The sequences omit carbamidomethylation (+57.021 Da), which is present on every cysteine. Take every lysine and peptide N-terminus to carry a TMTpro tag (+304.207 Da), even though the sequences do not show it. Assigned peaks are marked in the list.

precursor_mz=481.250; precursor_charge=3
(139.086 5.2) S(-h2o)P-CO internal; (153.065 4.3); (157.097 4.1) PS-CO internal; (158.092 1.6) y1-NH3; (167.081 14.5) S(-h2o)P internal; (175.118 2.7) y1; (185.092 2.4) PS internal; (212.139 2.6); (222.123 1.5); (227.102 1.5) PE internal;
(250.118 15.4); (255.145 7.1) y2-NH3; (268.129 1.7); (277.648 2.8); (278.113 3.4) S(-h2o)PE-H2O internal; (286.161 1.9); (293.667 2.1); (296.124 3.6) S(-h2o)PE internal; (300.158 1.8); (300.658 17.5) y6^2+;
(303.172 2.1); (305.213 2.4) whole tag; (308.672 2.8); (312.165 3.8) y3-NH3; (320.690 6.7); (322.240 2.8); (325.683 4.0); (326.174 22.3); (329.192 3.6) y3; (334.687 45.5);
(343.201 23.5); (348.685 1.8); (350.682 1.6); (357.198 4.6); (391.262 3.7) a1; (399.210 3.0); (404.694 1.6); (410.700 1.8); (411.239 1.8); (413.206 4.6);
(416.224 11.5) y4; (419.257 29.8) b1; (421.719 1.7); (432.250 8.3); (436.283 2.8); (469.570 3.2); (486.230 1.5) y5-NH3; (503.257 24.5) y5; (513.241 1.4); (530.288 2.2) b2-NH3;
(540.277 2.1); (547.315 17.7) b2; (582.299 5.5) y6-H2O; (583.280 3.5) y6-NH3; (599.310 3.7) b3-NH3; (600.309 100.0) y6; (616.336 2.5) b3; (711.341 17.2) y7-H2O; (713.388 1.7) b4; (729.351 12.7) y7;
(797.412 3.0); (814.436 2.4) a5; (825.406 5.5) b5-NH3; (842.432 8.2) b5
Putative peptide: NQS(-h2o)PEPSSGPR
How sure: fairly confident
Alternatives: n/a
Formula: C54[13C]7H97N17[15N]2O21; Calculated monoisotopic mass: 1440.7282 Da; Intensity explained: 64%; Cleavages seen: 9 of 10; Taxon: Homo sapiens; Residues whose order the peaks leave open: G9-P10

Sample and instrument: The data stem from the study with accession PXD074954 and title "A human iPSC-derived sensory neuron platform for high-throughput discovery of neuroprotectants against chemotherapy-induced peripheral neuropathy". The biological source of the sample is Homo sapiens. Recorded for this sample: run type: fraction series; extract: Fe-NTA phosphopeptide enrichment; fraction: 7. Digestion of the proteins employed trypsin. These are HCD spectra acquired on Orbitrap Ascend.